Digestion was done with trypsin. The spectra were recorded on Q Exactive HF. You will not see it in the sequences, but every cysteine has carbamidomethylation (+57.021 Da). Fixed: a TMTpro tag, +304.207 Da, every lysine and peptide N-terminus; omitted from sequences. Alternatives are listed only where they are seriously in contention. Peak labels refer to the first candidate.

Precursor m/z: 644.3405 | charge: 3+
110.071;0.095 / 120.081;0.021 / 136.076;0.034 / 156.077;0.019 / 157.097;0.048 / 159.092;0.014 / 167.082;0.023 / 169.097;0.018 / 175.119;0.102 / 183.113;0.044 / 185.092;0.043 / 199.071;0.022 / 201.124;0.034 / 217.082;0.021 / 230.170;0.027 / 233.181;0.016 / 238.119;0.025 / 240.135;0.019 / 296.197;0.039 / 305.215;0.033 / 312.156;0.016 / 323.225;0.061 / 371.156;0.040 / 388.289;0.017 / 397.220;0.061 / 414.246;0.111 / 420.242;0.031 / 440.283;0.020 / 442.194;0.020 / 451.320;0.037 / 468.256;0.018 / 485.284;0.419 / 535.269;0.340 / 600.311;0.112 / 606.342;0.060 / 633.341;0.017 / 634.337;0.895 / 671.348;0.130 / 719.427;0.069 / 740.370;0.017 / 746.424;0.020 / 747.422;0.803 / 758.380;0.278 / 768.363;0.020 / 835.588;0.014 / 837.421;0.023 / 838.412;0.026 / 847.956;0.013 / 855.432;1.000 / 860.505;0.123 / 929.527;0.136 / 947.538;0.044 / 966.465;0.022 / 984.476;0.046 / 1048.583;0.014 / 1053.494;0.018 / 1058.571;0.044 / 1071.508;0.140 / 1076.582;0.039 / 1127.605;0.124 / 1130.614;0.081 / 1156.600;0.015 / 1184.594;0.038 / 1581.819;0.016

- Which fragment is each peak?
  internal PS-CO at 157.097 | internal PS-H2O at 167.082 | internal AP at 169.097 | y(1) at 175.119 | internal LS-H2O at 183.113 | internal PS at 185.092 | internal SE-H2O at 199.071 | internal LS at 201.124 | internal SE at 217.082 | internal APA at 240.135 | intact tag at 305.215 | internal PSAD at 371.156 | y(4)-NH3 at 397.220 | y(4) at 414.246 | b(1) at 420.242 | internal PSADA at 442.194 | y(5)-NH3 at 468.256 | y(5) at 485.284 | b(2) at 535.269 | y(6) at 600.311 | a(3) at 606.342 | b(3) at 634.337 | y(7) at 671.348 | a(4) at 719.427 | y(8)-H2O at 740.370 | b(4) at 747.422 | y(8) at 758.380 | y(9)-H2O at 837.421 | y(9)-NH3 at 838.412 | y(9) at 855.432 | b(5) at 860.505 | b(6)-H2O at 929.527 | b(6) at 947.538 | y(10)-H2O at 966.465 | y(10) at 984.476 | a(7) at 1048.583 | y(11)-H2O at 1053.494 | b(7)-H2O at 1058.571 | y(11) at 1071.508 | b(7) at 1076.582 | y(12) at 1184.594

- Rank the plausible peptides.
  DDVILSEPSADAPAAR
Estimated confidence: 99%

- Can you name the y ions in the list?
  y1, y4, y5, y6, y7, y8, y9, y10, y11 and y12.

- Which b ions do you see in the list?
  b1, b2, b3, b4, b5, b6 and b7.

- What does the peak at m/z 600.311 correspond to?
  The peak at m/z 600.311 comes from y(6), that is, the last 6 residues (DAPAAR), charge 1+.